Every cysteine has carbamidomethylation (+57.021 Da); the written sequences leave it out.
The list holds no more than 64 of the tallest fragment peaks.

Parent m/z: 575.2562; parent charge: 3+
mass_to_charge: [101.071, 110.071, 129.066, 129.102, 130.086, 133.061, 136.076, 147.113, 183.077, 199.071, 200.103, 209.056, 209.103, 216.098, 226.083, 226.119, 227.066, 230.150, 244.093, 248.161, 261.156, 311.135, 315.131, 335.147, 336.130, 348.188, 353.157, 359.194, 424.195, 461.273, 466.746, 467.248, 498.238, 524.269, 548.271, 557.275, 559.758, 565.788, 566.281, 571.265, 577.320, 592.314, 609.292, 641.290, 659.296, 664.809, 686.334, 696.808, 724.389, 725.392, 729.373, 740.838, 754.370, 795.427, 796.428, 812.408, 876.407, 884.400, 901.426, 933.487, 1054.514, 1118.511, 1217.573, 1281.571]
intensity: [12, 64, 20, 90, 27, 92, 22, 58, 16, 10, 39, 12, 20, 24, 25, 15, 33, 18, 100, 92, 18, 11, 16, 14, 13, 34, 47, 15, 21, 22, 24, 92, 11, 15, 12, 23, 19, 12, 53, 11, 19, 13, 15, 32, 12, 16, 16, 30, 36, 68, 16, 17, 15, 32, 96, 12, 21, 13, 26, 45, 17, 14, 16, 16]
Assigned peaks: y(1)+ +K = 147.11; y(2)+ +N = 261.16; y(3)+ +S = 348.19; y(4)+ +L = 461.27; y(5)+ +M = 592.31; y(6)+ +H = 729.37; y(7)+ +M[+15.9949] = 876.41; y(9)+ +NQ = 1118.51; y(9)++ = 559.76; y(10)+ +Y = 1281.57; y(10)++ = 641.29; y(12)++ +AQ = 740.84; b(2)+ +DQ = 244.09; b(3)+ +A = 315.13; y(1)-H2O+ = 129.10; y(1)-NH3+ = 130.09; y(7)-CH4SO+ = 812.41; y(9)-CH4SO+ = 1054.51; y(10)-CH4SO+ = 1217.57; y(10)-CH4SO++ = 609.29; y(11)-NH3++ = 696.81; b(2)-H2O+ = 226.08; b(2)-NH3+ = 227.07; a(2)+ = 216.10; Q immonium = 101.07; H immonium = 110.07; Y immonium = 136.08
Proposed peptides:
- DQAQYNQM[+15.9949]HMLSNK (prob. 99%)
Modifications: oxidation on M8
Calculated monoisotopic mass: 1722.7454 Da
Mass error: +0.8 ppm
Intensity explained: 42%
Bonds covered: 11 of 13
Measured neutral mass: 1722.747 Da
Order not fixed by the main ion series: D1-Q2, N6-Q7

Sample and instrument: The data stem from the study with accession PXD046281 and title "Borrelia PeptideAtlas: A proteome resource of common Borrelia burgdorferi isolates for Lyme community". The sample derives from Borreliella burgdorferi. The sample: run type: fraction series; strain: B31-5A4; extract: total proteome, high pH reversed-phase fractionation; fraction: fraction 2.